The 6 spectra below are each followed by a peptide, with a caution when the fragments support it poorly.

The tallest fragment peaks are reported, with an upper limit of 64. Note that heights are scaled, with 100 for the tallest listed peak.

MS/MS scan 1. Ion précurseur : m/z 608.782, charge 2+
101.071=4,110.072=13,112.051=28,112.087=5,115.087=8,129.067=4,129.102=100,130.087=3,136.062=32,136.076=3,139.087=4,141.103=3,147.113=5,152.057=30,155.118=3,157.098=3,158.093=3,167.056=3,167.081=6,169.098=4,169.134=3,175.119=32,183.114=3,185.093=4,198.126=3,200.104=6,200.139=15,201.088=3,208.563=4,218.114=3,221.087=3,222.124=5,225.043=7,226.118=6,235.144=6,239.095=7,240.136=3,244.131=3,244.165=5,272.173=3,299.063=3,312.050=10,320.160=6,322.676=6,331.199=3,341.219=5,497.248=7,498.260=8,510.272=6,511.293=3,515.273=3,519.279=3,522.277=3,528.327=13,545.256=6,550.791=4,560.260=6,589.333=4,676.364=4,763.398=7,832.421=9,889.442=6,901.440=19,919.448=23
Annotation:
mz,ion
175.119,y1
589.333,y5
676.364,y6
763.398,y7
200.139,b2
158.093,y1-NH3
832.421,y8-H3PO4
919.448,y9-H3PO4
183.114,b2-NH3
112.087,imm. R-NH3
Assignment: AKSS[Phospho]SSSLVDR [75%]; alternatively AKS[Phospho]SSSSLVDR [20%]
The site of the modification is ambiguous.

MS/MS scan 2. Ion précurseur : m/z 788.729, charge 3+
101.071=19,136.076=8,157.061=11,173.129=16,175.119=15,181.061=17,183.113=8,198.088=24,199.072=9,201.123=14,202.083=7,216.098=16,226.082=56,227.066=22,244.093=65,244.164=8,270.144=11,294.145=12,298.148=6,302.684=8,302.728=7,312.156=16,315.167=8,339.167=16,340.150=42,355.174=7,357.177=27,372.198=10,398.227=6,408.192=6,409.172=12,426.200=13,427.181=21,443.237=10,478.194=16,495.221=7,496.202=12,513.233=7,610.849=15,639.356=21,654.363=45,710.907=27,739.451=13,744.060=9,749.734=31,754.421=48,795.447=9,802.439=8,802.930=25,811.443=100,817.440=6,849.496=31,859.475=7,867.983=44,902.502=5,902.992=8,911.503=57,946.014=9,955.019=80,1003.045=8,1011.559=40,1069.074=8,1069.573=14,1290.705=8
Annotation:
mz,ion
175.119,y1
795.447,y7
398.227,y7(2+)
739.451,b7
101.071,imm. Q
136.076,imm. Y
Assignment: RPLSTAIPSY[Phospho]QTSSPPQIANR [30%]; alternatively RPLSTAIPSYQTSS[Phospho]PPQIANR [20%]; alternatively RPLSTAIPSYQTS[Phospho]SPPQIANR [5%]
The site of the modification is ambiguous.

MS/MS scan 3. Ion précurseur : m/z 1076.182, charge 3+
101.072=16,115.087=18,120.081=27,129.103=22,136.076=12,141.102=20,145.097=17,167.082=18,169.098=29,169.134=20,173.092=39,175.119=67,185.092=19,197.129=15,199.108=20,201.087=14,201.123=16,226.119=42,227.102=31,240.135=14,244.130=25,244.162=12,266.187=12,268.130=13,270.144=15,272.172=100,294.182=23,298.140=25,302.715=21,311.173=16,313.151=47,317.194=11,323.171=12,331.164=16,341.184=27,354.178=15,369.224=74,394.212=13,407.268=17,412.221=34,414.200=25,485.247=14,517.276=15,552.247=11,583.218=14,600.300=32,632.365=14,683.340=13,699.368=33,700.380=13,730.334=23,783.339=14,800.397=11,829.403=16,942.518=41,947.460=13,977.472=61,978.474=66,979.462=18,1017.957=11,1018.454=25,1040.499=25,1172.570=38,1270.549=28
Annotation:
mz,ion
175.119,y1
272.172,y2
583.218,y5
783.339,y7
1270.549,y11
173.092,b2
244.130,b3
331.164,b4
485.247,y5-H3PO4
800.397,y8-H3PO4
947.460,y9-H3PO4
1172.570,y11-H3PO4
226.119,b3-H2O
313.151,b4-H2O
412.221,b5-H2O
683.340,b8-H2O
145.097,a2
354.178,QPQ internal
414.200,PSTQ internal
600.300,PSSSLQ internal
101.072,imm. Q
120.081,imm. F
Assignment: TAASVPSSSLQVPSTQSSIQPQFDSLGSS[Phospho]PR [75%]; alternatively TAASVPSSSLQVPSTQSSIQPQFDSLGS[Phospho]SPR [10%]
The site of the modification is ambiguous.

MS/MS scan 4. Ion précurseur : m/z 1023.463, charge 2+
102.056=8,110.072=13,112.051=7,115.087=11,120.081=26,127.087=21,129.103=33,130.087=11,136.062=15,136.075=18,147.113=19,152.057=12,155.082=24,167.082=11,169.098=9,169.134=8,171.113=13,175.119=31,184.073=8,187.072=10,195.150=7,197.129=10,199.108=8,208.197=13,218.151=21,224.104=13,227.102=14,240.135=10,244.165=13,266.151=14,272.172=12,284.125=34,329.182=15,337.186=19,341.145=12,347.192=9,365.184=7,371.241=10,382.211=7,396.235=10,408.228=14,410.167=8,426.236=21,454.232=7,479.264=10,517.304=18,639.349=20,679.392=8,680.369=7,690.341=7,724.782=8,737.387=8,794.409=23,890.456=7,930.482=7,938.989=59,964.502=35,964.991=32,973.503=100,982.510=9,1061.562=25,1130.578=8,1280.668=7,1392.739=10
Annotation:
mz,ion
147.113,y1
218.151,y2
347.192,y3
517.304,y5
680.369,y6
737.387,y7
794.409,y8
964.502,y10
1061.562,y11
155.082,b2
284.125,b3
341.145,b4
454.232,b5
129.103,y1-H2O
130.087,y1-NH3
329.182,y3-H2O
890.456,y9-NH3
1130.578,y12-H3PO4
127.087,a2
426.236,a5
382.211,PGLGG internal
102.056,imm. E
136.075,imm. Y
Assignment: GPEGLSYNS[Phospho]PGLGGYGLEAK [95%]
Backbone bonds with an ion: 13 of 19

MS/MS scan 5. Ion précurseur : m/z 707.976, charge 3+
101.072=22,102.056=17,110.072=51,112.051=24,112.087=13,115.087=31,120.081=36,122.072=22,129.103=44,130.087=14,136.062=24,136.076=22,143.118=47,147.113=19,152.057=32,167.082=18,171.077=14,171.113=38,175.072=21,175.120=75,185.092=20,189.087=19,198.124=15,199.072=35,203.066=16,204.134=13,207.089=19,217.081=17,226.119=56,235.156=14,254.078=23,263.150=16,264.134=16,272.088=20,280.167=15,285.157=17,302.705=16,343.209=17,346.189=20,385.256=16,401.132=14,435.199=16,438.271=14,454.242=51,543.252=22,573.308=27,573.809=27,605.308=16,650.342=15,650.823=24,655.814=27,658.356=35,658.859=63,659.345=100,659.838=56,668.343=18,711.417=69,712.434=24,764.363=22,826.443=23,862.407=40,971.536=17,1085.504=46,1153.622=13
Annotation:
mz,ion
147.113,y1
204.134,y2
764.363,y8
1085.504,y11
543.252,y11(2+)
655.814,y13(2+)
203.066,b2
129.103,y1-H2O
130.087,y1-NH3
272.088,b3-H2O
401.132,b4-H2O
175.072,a2
101.072,imm. Q
102.056,imm. E
110.072,imm. H
Assignment: DSSEIS[Phospho]LPQPSHSGPMSTGK [50%]; alternatively DSS[Phospho]EISLPQPSHSGPMSTGK [35%]
The site of the modification is ambiguous.

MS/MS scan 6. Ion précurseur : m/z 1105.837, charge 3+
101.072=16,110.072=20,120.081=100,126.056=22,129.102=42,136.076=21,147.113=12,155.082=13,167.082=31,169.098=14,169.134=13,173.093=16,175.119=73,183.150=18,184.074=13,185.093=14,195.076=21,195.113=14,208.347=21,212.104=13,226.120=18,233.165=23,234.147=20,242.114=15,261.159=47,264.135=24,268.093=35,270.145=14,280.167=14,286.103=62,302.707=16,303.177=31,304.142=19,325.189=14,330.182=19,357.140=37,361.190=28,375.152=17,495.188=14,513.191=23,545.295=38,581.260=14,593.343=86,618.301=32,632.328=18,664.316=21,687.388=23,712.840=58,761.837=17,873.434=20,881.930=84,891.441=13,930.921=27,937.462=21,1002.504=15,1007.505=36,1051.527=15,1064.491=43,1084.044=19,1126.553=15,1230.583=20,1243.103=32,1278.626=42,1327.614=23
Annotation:
mz,ion
175.119,y1
593.343,y5
930.921,y17(2+)
375.152,b4
1327.614,b13
1007.505,y9-H3PO4
881.930,y17-H3PO4(2+)
1002.504,y19-H3PO4(2+)
1084.044,y20-H3PO4(2+)
1243.103,y23-H3PO4(2+)
1278.626,y24-H3PO4(2+)
286.103,b3-H2O
357.140,b4-H2O
212.104,PGG internal
101.072,imm. Q
120.081,imm. F
136.076,imm. Y
Assignment: DSTASSIAGNFYLQPGGARESTMS[Phospho]VDSFAIR [70%]; alternatively DSTASSIAGNFYLQPGGARES[Phospho]TMSVDSFAIR [15%]
The site of the modification is ambiguous.

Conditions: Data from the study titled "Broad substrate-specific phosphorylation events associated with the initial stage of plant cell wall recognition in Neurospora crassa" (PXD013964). The origin of the sample is Neurospora crassa. enzyme=trypsin. MS/MS acquired on Q Exactive.